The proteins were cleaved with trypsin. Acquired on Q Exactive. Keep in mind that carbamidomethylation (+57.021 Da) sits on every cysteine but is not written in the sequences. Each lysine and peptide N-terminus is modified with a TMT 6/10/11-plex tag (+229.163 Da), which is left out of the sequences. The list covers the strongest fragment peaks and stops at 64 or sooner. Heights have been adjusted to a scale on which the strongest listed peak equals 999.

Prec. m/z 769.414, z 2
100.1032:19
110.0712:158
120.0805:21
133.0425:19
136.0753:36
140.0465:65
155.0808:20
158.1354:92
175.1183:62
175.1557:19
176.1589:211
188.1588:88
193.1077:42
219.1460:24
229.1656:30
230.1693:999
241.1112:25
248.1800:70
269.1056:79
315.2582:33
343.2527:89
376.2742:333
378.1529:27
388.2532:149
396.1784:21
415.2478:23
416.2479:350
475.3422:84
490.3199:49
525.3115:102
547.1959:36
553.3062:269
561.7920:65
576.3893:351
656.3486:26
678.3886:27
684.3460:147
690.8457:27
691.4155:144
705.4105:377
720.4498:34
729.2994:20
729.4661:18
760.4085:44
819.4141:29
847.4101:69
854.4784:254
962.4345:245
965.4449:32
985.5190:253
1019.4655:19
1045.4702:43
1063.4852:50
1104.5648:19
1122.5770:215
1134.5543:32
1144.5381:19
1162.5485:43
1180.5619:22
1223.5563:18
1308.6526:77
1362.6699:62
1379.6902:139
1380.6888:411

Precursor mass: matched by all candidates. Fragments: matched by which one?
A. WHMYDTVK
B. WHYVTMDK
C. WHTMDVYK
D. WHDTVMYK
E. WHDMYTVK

(A)

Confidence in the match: 0.99
Interpreted peaks: tag ion (230.1693); y3 (576.3893); b1 (416.2479); y1 (376.2742); b2 (553.3062); y5 (854.4784); y6 (985.5190); b5 (962.4345); y7 (1122.5770); immonium H (110.0712); a1 (388.2532); b3 (684.3460); y4 (691.4155); a2 (525.3115); y2 (475.3422); int HM (269.1056); b4 (847.4101); y7^2 (561.7920); b6 (1063.4852); prec-18^2 (760.4085); b6-18 (1045.4702); b7 (1162.5485); immonium Y (136.0753); int HMYD (547.1959); a7 (1134.5543); a4 (819.4141); a3 (656.3486); int HM-28 (241.1112); b7-18 (1144.5381); y7-18 (1104.5648)